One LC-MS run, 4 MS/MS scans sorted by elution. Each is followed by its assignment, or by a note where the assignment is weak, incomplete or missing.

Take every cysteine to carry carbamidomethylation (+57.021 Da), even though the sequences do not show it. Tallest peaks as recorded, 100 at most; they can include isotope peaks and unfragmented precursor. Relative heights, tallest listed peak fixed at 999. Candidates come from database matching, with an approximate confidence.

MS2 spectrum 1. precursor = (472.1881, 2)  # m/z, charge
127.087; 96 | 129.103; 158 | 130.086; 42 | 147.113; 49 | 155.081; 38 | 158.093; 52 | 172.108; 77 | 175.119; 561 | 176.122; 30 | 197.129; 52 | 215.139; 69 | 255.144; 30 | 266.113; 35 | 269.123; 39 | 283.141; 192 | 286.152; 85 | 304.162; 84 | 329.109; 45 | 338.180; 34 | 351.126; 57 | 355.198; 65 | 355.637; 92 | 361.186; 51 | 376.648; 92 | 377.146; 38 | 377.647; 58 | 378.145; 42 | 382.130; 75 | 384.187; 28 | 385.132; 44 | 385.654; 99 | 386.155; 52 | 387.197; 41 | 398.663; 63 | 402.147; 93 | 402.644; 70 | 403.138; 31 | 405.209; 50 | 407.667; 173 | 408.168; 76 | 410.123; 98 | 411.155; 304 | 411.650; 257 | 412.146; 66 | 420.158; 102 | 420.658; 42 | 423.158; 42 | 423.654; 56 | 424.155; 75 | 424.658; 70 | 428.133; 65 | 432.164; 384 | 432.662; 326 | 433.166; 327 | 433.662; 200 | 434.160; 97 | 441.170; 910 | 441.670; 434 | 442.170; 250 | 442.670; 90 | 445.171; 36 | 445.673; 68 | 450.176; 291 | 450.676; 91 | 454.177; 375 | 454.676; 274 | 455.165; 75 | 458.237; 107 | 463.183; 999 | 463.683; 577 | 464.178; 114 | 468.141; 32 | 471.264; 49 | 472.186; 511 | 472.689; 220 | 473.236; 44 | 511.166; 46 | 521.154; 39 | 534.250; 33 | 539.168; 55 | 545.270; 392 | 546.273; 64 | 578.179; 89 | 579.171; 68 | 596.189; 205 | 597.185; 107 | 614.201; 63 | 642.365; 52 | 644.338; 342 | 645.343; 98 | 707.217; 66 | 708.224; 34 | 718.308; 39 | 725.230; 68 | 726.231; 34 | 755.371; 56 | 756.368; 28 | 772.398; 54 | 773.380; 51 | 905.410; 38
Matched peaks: 158.093 -> y1-NH3, 175.119 -> y1, 176.122 -> y1 13C, 215.139 -> a2, 286.152 -> y2-H2O, 304.162 -> y2, 351.126 -> y5(2+), 382.130 -> a3, 387.197 -> y3-H2O, 398.663 -> y6-H2O(2+), 405.209 -> y3, 407.667 -> y6(2+), 408.168 -> y6(2+) 13C, 410.123 -> b3, 463.183 -> precursor-H2O(2+), 463.683 -> precursor-H2O(2+) 13C, 472.186 -> precursor(2+), 472.689 -> precursor(2+) 13C, 521.154 -> b4-H2O, 534.250 -> y4, 539.168 -> b4
Best candidate: EIEETER + a calcium ion in place of two protons (+37.947 Da) (site open), probability 90%
Protein's organism: Homo sapiens

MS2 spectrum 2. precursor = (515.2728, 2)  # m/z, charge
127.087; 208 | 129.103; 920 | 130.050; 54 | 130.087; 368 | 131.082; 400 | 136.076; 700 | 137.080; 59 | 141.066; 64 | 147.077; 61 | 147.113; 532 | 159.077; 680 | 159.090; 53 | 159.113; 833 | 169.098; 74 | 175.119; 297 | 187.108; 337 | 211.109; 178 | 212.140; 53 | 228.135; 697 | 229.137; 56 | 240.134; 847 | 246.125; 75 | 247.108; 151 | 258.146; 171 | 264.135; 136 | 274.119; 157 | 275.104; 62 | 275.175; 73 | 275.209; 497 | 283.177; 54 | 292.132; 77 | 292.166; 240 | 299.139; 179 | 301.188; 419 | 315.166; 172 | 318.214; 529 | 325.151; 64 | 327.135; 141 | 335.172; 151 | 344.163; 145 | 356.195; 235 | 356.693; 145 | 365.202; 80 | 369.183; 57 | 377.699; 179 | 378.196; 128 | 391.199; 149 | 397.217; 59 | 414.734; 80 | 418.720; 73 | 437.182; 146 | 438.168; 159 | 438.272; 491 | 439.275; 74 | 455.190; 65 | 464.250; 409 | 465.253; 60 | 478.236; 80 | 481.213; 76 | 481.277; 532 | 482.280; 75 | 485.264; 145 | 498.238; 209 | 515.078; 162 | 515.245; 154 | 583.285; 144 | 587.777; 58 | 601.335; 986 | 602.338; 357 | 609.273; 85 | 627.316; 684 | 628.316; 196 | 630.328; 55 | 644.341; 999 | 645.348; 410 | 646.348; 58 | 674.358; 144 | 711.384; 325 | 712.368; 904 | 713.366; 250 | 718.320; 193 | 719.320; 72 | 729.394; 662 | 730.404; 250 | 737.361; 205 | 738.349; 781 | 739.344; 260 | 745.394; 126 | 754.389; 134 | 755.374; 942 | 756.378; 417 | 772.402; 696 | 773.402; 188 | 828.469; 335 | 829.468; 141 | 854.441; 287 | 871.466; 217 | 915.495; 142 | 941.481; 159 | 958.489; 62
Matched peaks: 129.103 -> y1-H2O, 130.087 -> y1-NH3, 131.082 -> a2, 136.076 -> Imm-Y, 137.080 -> Imm-Y 13C, 141.066 -> b2-H2O, 147.113 -> y1, 159.077 -> b2, 159.113 -> int. SV-CO, 169.098 -> int. SV-H2O, 187.108 -> int. SV, 228.135 -> int. VQ, 229.137 -> int. VQ 13C, 240.134 -> b3-H2O, 258.146 -> b3, 264.135 -> int. QY-CO, 292.132 -> int. QY, 299.139 -> int. YY-CO, 301.188 -> y2-NH3, 315.166 -> int. SVQ, 318.214 -> y2, 327.135 -> int. YY, 335.172 -> int. YK(carb), 369.183 -> b4-NH3, 378.196 -> y5-NH3(2+), 391.199 -> int. VQY, 455.190 -> int. QYY, 464.250 -> y3-NH3, 465.253 -> y3-NH3 13C, 481.277 -> y3, 482.280 -> y3 13C, 498.238 -> int. YYK(carb), 627.316 -> y4-NH3, 628.316 -> y4-NH3 13C, 644.341 -> y4, 645.348 -> y4 13C, 646.348 -> y4 13C2, 755.374 -> y5-NH3, 756.378 -> y5-NH3 13C, 772.402 -> y5, 773.402 -> y5 13C, 854.441 -> y6-NH3, 871.466 -> y6, 941.481 -> y7-NH3, 958.489 -> y7
Best candidate: ASVQYYK(carb)K, probability 85%
Intensity explained: 58%
Backbone bonds with an ion: 7 of 7
Protein's organism: Homo sapiens

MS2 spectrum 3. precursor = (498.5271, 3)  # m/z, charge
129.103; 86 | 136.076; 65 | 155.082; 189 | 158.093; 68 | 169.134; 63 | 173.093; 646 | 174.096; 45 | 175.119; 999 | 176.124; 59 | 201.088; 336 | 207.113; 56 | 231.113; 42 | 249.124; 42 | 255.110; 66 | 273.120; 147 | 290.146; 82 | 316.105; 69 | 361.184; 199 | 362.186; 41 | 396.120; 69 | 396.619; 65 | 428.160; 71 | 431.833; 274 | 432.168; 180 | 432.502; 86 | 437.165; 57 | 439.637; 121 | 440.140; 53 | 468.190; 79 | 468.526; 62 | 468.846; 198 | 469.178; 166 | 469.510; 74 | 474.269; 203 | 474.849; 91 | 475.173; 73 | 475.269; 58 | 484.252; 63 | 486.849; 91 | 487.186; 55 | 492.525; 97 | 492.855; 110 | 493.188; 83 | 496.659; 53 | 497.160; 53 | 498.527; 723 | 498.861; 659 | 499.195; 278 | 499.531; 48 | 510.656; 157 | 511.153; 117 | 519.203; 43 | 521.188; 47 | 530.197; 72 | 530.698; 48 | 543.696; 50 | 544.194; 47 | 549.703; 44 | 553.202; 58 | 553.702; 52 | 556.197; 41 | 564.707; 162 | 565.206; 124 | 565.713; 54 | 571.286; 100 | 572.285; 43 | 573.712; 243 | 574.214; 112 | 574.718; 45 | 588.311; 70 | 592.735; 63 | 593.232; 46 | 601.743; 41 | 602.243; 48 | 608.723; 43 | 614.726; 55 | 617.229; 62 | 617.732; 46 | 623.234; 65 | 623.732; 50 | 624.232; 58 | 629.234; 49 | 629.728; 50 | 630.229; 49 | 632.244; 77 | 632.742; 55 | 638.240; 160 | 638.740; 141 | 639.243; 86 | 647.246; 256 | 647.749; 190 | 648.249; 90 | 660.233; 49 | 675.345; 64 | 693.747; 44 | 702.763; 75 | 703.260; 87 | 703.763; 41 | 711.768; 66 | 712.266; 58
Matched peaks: 158.093 -> y1-NH3, 173.093 -> a2, 174.096 -> a2 13C, 175.119 -> y1, 176.124 -> y1 13C, 201.088 -> b2, 273.120 -> y2-NH3, 290.146 -> y2, 361.184 -> y3, 362.186 -> y3 13C, 431.833 -> y11(3+), 432.168 -> y11(3+) 13C, 432.502 -> y11(3+) 13C2, 474.269 -> y4, 474.849 -> y12(3+), 475.269 -> y4 13C, 492.525 -> precursor-H2O(3+), 492.855 -> precursor-NH3(3+), 493.188 -> precursor-NH3(3+) 13C, 498.527 -> precursor(3+), 498.861 -> precursor(3+) 13C, 499.195 -> precursor(3+) 13C2, 499.531 -> precursor(3+) 13C3, 521.188 -> y9-H2O(2+), 530.197 -> y9(2+), 530.698 -> y9(2+) 13C, 564.707 -> y10-H2O(2+), 565.206 -> y10-H2O(2+) 13C, 565.713 -> y10-H2O(2+) 13C2, 571.286 -> y5-NH3, 572.285 -> y5-NH3 13C, 573.712 -> y10(2+), 574.214 -> y10(2+) 13C, 574.718 -> y10(2+) 13C2, 588.311 -> y5, 638.240 -> y11-H2O(2+), 638.740 -> y11-H2O(2+) 13C, 639.243 -> y11-H2O(2+) 13C2, 647.246 -> y11(2+), 647.749 -> y11(2+) 13C, 648.249 -> y11(2+) 13C2, 675.345 -> y6, 702.763 -> y12-H2O(2+), 703.260 -> y12-NH3(2+), 703.763 -> y12-NH3(2+) 13C, 711.768 -> y12(2+), 712.266 -> y12(2+) 13C
Best candidate: AEFSGECSNLADR + a calcium ion in place of two protons (+37.947 Da) (site open), probability 90%
Protein's organism: Homo sapiens

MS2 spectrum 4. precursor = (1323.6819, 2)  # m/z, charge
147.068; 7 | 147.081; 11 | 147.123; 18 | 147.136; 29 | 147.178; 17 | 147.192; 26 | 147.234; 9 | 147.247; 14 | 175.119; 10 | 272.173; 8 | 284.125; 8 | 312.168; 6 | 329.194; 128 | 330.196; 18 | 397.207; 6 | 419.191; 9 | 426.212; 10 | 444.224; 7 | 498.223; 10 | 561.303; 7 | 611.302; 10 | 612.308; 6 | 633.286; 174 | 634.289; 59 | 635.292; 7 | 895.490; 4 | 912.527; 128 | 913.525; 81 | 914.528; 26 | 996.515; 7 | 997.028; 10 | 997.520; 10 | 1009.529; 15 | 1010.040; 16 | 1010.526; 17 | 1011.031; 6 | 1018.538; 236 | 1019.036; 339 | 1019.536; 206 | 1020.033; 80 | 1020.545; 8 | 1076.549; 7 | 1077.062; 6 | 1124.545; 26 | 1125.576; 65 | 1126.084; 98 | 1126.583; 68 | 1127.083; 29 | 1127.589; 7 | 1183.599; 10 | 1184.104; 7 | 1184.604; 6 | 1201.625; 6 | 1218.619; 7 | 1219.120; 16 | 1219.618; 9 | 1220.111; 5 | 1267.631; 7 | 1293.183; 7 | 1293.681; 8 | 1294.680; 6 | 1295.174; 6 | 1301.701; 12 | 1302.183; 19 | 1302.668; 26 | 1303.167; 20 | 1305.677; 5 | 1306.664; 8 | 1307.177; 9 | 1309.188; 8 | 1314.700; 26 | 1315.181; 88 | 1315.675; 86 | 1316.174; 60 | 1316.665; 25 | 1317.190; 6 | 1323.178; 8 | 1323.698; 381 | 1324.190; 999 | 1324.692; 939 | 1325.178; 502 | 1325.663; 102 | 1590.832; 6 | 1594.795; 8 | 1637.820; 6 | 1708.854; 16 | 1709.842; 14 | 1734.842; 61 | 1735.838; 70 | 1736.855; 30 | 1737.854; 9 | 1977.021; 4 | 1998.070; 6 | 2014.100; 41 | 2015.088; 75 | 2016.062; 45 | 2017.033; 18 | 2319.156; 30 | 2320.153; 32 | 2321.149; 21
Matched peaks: 175.119 -> y1, 272.173 -> y2, 312.168 -> y3-NH3, 329.194 -> y3, 330.196 -> y3 13C, 419.191 -> b4, 426.212 -> y4-NH3, 633.286 -> b6, 634.289 -> b6 13C, 635.292 -> b6 13C2, 912.527 -> y9, 913.525 -> y9 13C, 914.528 -> y9 13C2, 1010.526 -> y10-NH3, 1183.599 -> y12-H2O, 1184.604 -> y12-H2O 13C, 1201.625 -> y12, 1218.619 -> y24(2+), 1219.120 -> y24(2+) 13C, 1219.618 -> y24(2+) 13C2, 1220.111 -> y24(2+) 13C3, 1314.700 -> y13, 1315.181 -> precursor-NH3(2+), 1315.675 -> precursor-NH3(2+) 13C, 1316.174 -> precursor-NH3(2+) 13C2, 1316.665 -> precursor-NH3(2+) 13C3, 1734.842 -> b17, 1735.838 -> b17 13C, 1736.855 -> b17 13C2, 1737.854 -> b17 13C3, 2014.100 -> y20, 2015.088 -> y20 13C
Best candidate: IPADVDPLTITSSLSSDGVLTVNGPR + a sodium ion in place of a proton (+21.982 Da) (site open), probability 40%

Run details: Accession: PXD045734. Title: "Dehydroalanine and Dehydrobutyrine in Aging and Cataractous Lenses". Source species: Homo sapiens. Sample conditions: material: lens fiber cells; extract: urea-insoluble fraction. Digestion: trypsin. Acquired on Q Exactive with HCD.